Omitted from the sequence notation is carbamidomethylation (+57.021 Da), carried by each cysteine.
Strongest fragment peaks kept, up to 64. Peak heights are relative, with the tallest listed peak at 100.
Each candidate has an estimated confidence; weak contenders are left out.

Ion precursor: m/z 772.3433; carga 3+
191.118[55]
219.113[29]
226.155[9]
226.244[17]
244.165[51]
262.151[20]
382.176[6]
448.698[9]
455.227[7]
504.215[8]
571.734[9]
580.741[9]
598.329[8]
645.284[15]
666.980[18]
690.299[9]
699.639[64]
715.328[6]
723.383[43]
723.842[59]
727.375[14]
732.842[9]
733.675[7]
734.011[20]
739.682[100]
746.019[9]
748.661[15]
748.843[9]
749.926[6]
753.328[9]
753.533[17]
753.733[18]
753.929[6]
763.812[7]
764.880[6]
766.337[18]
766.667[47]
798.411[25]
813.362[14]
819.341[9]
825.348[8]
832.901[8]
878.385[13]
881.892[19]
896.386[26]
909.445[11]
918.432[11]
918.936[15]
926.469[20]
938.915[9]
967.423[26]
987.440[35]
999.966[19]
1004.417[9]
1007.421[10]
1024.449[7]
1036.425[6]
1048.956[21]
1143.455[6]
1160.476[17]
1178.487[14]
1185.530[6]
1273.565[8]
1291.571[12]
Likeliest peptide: AFYGNHEANSSLQAEERS(ph)PK - near certain, 99%
Chemical formula: C95H144N29O37P
Calculated monoisotopic mass: 2314.0016 Da
Explained intensity: 73%
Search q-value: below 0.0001
Fragment assignments: 244.165 (y2) | 825.348 (y6) | 896.386 (y7) | 448.698 (y7^2) | 1024.449 (y8) | 748.843 (y13^2) | 813.362 (y14^2) | 881.892 (y15^2) | 938.915 (y16^2) | 967.423 (y17^2) | 645.284 (y17^3) | 1048.956 (y18^2) | 699.639 (y18^3) | 748.661 (y19^3) | 219.113 (b2) | 382.176 (b3) | 690.299 (b6) | 819.341 (b7) | 1004.417 (b9) | 1178.487 (b11) | 1291.571 (b12) | 1036.425 (b18^2) | 226.155 (y2-H2O) | 598.329 (y5-H3PO4) | 727.375 (y6-H3PO4) | 798.411 (y7-H3PO4) | 878.385 (y7-H2O) | 926.469 (y8-H3PO4) | 1007.421 (y8-NH3) | 504.215 (y8-NH3^2) | 832.901 (y15-H3PO4^2) | 918.432 (y17-H3PO4^2) | 999.966 (y18-H3PO4^2) | 1160.476 (b11-H2O) | 580.741 (b11-H2O^2) | 1273.565 (b12-H2O) | 987.440 (b18-H3PO4^2) | 191.118 (a2) | 739.682 (precursor-H3PO4^3) | 766.337 (precursor-H2O^3) | 766.667 (precursor-NH3^3) | 918.936 (y17-H3PO4^2 isotope)

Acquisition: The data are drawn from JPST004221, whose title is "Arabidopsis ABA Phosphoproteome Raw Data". Organism(s): Arabidopsis thaliana. Protease used: trypsin. Run on Q Exactive, fragmented with HCD.